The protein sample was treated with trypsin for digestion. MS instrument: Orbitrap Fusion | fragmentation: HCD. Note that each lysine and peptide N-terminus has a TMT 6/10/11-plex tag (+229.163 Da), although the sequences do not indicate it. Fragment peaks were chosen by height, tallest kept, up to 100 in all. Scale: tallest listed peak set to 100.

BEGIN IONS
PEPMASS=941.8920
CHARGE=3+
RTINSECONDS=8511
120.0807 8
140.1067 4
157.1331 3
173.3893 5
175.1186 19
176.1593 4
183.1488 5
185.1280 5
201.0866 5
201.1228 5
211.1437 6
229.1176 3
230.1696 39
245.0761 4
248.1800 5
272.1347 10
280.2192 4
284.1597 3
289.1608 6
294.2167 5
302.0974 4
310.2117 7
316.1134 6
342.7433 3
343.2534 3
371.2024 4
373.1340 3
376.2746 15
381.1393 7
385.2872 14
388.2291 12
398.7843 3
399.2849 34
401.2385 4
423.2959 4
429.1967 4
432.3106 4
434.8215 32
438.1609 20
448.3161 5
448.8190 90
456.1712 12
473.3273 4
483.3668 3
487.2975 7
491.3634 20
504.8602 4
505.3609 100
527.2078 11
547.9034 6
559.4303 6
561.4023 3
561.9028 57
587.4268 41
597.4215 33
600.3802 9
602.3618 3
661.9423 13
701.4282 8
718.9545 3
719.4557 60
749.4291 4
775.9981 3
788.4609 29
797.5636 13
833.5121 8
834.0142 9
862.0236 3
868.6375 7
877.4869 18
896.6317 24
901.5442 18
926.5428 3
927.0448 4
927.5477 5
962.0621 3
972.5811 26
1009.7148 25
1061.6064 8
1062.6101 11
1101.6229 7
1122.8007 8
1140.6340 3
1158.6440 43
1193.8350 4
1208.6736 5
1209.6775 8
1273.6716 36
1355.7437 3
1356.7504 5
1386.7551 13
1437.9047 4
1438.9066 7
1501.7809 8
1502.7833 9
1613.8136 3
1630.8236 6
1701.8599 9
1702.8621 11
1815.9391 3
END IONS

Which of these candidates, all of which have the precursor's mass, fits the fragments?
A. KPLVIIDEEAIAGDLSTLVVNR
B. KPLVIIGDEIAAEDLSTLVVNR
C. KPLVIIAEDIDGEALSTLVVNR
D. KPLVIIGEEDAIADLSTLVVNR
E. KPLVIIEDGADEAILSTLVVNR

C; KPLVIIAEDIDGEALSTLVVNR.

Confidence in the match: confident
Marked peaks:
y1: 175.1186
y2: 289.1608
y3: 388.2291
y4: 487.2975
y5: 600.3802
y6: 701.4282
y7: 788.4609
y8: 901.5442
y9: 972.5811
y10: 1101.6229
y11: 1158.6440
y12: 1273.6716
y13: 1386.7551
y14: 1501.7809
y15: 1630.8236
y16: 1701.8599
b1: 587.4268
b1(2+): 294.2167
b2(2+): 342.7433
b3: 797.5636
b3(2+): 399.2849
b4: 896.6317
b4(2+): 448.8190
b5: 1009.7148
b5(2+): 505.3609
b6: 1122.8007
b6(2+): 561.9028
b7: 1193.8350
b7(2+): 597.4215
b8(2+): 661.9423
b9: 1437.9047
b9(2+): 719.4557
b10(2+): 775.9981
b11(2+): 833.5121
b12(2+): 862.0236
b13(2+): 926.5428
b14(2+): 962.0621
y2-NH3: 272.1347
y3-NH3: 371.2024
y11-H2O: 1140.6340
a1: 559.4303
a4: 868.6375
internal IA-CO: 157.1331
internal PL-CO: 183.1488
internal IA: 185.1280
internal AE: 201.0866
internal LS: 201.1228
internal PL: 211.1437
internal DI: 229.1176
internal ED: 245.0761
internal DGE: 302.0974
internal PLV: 310.2117
internal AED: 316.1134
internal DGEA: 373.1340
internal STLV: 401.2385
internal PLVI: 423.2959
internal IAED: 429.1967
intact tag: 230.1696
b11(2+) isotope: 834.0142
b13(2+) isotope: 927.0448
b13(2+) 2nd isotope: 927.5477
y14 isotope: 1502.7833
y16 isotope: 1702.8621